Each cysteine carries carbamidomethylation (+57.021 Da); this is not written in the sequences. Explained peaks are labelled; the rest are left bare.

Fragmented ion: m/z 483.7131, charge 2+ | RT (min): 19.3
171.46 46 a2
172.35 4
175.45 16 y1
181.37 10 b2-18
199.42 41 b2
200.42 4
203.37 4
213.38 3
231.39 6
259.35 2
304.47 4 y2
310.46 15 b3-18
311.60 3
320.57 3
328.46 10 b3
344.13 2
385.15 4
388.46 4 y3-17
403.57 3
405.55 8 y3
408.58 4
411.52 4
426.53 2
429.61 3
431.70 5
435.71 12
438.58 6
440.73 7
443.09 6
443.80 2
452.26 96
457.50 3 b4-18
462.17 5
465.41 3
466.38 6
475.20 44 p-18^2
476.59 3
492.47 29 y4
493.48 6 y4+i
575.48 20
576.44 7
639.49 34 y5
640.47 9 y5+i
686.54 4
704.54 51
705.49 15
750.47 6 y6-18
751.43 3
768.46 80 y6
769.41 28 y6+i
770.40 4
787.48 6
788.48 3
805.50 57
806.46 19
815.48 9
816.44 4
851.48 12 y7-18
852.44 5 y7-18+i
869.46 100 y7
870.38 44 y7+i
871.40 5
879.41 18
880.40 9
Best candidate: PTEM[Oxidation]STER
Match confidence: very strong
Calculated mass: 965.4124 Da
Precursor mass error: -0.8 ppm
Share of listed intensity explained: 56%
Cleavages seen: 7 of 7
Observed mass: 965.412 Da

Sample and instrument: Experimental condition: material: plasma extracellular vesicles. Enzymatic digestion was performed using trypsin. Note that the data were acquired on Orbitrap Fusion Lumos with HCD fragmentation. Fragment masses are of low resolution, good to about 0.5 m/z.